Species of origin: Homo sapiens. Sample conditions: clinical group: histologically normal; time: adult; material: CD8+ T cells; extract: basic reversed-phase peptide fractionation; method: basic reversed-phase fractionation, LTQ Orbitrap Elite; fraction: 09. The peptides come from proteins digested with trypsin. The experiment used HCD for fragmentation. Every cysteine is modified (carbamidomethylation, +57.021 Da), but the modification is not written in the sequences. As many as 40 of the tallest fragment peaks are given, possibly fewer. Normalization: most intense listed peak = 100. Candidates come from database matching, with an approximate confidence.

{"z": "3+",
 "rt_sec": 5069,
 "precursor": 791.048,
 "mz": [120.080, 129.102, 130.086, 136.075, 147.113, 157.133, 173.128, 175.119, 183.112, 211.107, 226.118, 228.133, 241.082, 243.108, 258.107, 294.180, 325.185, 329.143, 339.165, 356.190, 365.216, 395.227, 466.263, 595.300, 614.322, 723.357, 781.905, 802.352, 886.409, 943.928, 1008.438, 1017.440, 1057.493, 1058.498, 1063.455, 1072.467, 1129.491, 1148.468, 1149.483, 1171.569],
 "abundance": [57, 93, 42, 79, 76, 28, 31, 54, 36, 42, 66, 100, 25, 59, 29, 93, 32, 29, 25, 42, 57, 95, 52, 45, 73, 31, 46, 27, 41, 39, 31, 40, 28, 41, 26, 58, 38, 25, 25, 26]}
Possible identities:
- INQEEQRPVQMMYQEATFK at M+1 | fairly confident, 90%
Chemical formula: C102H160N28O33S2; Theoretical neutral mass: 2369.1144 Da; Matched intensity: 56%; Source protein: Serpin B9 (SERPINB9, P50453); Location: 187-205; Organism: Homo sapiens; Precursor neutral mass: 2370.122 Da (M+1 peak); Order not fixed by the main ion series: I1-N2, E4-Y13
Interpreted peaks: imm. F 120.08 | y(1)-H2O 129.10 | y(1)-NH3 130.09 | imm. Y 136.08 | y(1) 147.11 | b(2)-NH3 211.11 | b(2) 228.13 | internal NQ 243.11 | internal QE 258.11 | y(2) 294.18 | internal PVQ 325.19 | internal QEA 329.14 | b(3)-NH3 339.17 | b(3) 356.19 | y(3) 395.23 | y(4) 466.26 | y(5) 595.30 | y(6) 723.36 | b(15)-H2O 2+ 943.93